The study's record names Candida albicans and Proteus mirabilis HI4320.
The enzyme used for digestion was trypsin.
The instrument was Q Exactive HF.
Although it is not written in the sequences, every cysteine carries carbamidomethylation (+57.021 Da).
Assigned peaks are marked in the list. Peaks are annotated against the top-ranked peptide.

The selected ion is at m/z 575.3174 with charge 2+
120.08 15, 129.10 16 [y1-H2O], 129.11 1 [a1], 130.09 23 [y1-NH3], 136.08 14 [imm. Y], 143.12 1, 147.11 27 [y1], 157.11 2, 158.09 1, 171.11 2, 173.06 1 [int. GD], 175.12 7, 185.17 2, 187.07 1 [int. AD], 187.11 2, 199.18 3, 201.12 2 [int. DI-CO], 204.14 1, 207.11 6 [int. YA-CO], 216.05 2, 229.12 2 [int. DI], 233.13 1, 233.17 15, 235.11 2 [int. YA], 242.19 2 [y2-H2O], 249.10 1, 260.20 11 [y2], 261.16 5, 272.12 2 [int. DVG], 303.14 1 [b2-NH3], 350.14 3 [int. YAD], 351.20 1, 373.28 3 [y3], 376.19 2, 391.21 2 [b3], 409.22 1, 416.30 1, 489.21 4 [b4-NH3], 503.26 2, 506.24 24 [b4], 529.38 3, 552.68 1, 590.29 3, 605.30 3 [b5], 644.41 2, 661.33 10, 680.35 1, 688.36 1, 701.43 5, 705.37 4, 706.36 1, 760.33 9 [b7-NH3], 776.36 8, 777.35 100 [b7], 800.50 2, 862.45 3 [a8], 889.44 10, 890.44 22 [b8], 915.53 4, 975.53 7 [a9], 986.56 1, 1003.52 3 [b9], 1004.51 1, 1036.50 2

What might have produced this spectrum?
RYADVGDIIK
ID confidence: confident, 99%
Alternatives: n/a